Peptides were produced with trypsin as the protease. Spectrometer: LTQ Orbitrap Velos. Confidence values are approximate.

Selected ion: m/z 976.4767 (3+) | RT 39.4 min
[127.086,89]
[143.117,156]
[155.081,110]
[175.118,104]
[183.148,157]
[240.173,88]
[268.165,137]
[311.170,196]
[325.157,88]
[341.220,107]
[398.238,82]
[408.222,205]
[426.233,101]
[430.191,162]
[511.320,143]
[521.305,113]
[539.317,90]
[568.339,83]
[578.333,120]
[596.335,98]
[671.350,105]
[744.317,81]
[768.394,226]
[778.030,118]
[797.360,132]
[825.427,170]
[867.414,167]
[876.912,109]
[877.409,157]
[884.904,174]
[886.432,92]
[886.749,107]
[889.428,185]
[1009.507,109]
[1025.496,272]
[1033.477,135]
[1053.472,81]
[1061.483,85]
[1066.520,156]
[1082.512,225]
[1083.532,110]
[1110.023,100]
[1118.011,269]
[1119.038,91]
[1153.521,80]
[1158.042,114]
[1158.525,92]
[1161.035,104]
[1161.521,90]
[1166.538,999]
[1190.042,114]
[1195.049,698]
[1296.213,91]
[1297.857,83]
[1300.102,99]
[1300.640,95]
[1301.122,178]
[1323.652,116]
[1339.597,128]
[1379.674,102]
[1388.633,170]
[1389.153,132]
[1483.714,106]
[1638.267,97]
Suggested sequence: GLTGPIGPP[Oxidation]GP[Oxidation]AGAP[Oxidation]GDKGEAGP[Oxidation]SGPP[Oxidation]GPTGAR (speculative, 35%)
Peak assignments:
175.118  y1
671.350  y7
768.394  y8
825.427  y9
1025.496  y11
1082.512  y12
1339.597  y15
876.912  y19++
1061.483  y24++
1118.011  y25++
1166.538  y26++
1195.049  y27++
1300.102  y29++
426.233  b5
539.317  b6
596.335  b7
1158.042  y26-NH3++
311.170  b4-H2O
408.222  b5-H2O
521.305  b6-H2O
578.333  b7-H2O
143.117  a2
398.238  a5
511.320  a6
568.339  a7
127.086  int GP-CO
155.081  int GP
268.165  int GPI
430.191  int DKGE
877.409  y19++ 13C